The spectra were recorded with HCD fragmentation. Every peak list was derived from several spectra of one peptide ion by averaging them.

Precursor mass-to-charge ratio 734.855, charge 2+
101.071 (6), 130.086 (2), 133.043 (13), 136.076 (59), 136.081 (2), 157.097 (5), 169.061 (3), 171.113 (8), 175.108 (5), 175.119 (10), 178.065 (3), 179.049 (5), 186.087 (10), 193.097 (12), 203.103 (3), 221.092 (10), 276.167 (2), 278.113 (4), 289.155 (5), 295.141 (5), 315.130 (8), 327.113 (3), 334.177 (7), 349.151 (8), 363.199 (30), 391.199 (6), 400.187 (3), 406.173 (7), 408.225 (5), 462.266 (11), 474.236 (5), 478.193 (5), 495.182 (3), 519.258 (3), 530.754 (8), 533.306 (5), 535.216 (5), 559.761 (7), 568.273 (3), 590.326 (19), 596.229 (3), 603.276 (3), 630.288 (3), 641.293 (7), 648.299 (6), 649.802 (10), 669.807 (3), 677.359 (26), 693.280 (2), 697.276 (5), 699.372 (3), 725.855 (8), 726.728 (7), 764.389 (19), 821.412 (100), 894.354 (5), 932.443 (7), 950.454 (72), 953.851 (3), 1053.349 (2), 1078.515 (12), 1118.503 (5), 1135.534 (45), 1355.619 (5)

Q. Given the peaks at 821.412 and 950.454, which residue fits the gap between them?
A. A difference of 129.042 is observed; it matches glutamate (E), residue mass 129.043.

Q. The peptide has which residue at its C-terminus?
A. R, that is, arginine.

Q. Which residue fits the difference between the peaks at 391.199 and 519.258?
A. Gap of 128.059 observed, consistent with residue mass 128.059 for glutamine (Q).

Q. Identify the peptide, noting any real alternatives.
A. {"IGYGQEGSSGAVSTR": 0.99}

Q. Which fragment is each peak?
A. 101.07 (immonium Q); 136.08 (immonium Y); 171.11 (b2); 175.12 (y1); 186.09 (internal-GQ); 193.10 (internal-GY-CO); 221.09 (internal-GY); 276.17 (y2); 278.11 (internal-GYG); 315.13 (internal-GQE); 334.18 (b3); 349.15 (internal-YGQ); 363.20 (y3); 391.20 (b4); 406.17 (internal-GYGQ); 462.27 (y4); 478.19 (internal-YGQE); 519.26 (b5); 530.75 (y11-H2O^2+); 533.31 (y5); 559.76 (y12-NH3^2+); 568.27 (y12^2+); 590.33 (y6); 630.29 (b6-H2O); 641.29 (y13-NH3^2+); 648.30 (b6); 649.80 (y13^2+); 677.36 (y7); 725.86 (parent-H2O^2+); 764.39 (y8); 821.41 (y9); 932.44 (y10-H2O); 950.45 (y10); 1078.52 (y11); 1118.50 (y12-NH3); 1135.53 (y12); 1355.62 (y14)

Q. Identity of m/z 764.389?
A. It is y8 at m/z 764.389: the last 8 residues (SSGAVSTR), charge 1+.

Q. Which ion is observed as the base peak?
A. That peak, m/z 821.412, is y9: the last 9 residues (GSSGAVSTR), charge 1+.